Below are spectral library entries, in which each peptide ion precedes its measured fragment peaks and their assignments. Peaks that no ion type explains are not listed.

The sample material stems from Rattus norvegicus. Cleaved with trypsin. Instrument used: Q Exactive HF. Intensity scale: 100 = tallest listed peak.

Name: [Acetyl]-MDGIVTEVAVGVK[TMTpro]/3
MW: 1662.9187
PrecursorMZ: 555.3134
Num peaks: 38
143.118 10 internal GI-CO
145.061 2 internal DG-CO
146.063 39 a1
157.097 4 internal VG
171.113 7 internal GI
173.056 7 internal DG
173.128 2 internal VT-CO
174.058 44 b1
183.113 9 internal VT-H2O
201.123 8 internal VT
203.103 2 internal TE-CO
213.087 3 internal TE-H2O
228.134 2 internal AVG
229.118 2 internal EV
231.098 14 internal TE
270.181 3 internal GIV
286.140 8 internal DGI
289.085 41 b2
300.155 3 internal EVA
305.214 4 tag ion
312.155 14 internal VTE-H2O
330.166 18 internal VTE
346.107 55 b3
385.208 3 internal DGIV
401.203 13 internal TEVA
429.234 5 internal VTEV
431.196 9 a4
451.320 93 y1
459.191 24 b4
550.388 23 y2
558.260 8 b5
589.400 2 y3-H2O
607.410 100 y3
641.296 6 b6-H2O
706.478 32 y4
770.338 7 b7-H2O
777.515 24 y5
876.583 6 y6
Match confidence: 0.99

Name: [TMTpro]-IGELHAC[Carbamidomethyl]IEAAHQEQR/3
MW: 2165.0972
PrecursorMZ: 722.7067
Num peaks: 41
110.071 100 immonium H
175.119 10 y1
209.103 6 internal HA
232.075 4 internal AC[Carbamidomethyl]
251.150 4 internal LH
303.177 15 y2
305.214 8 tag ion
418.298 8 b1
432.220 4 y3
475.320 4 b2
560.279 10 y4
576.368 5 a3
604.363 46 b3
689.452 9 a4
697.338 23 y5
717.447 79 b4
768.374 21 y6
826.510 15 a5
839.412 36 y7
854.505 51 b5
925.542 27 b6
950.442 4 y8-H2O
951.428 3 y8-NH3
968.454 49 y8
1057.578 19 a7
1081.539 30 y9
1085.572 33 b7
1170.662 6 a8
1198.658 7 b8
1224.543 6 y10-NH3
1241.569 62 y10
1295.580 5 y11-NH3
1312.606 59 y11
1327.700 17 b9
1398.738 9 b10
1449.666 28 y12
1469.774 7 b11
1562.750 8 y13
1748.813 7 y15
1863.936 3 b14
2166.095 28 precursor
Match confidence: 0.99

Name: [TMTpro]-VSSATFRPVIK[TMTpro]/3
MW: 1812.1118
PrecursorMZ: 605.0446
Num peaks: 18
120.081 10 immonium F
305.214 9 tag ion
376.288 5 a1
404.283 12 b1
451.320 16 y1
564.404 11 y2
649.384 8 b4
732.420 3 b5-H2O
750.432 11 b5
760.525 28 y4
899.599 3 y5-NH3
1025.606 3 a7
1036.572 6 b7-NH3
1053.600 14 b7
1322.811 3 y9
1362.807 4 b10
1409.842 15 y10
1813.117 100 precursor
Match confidence: 0.99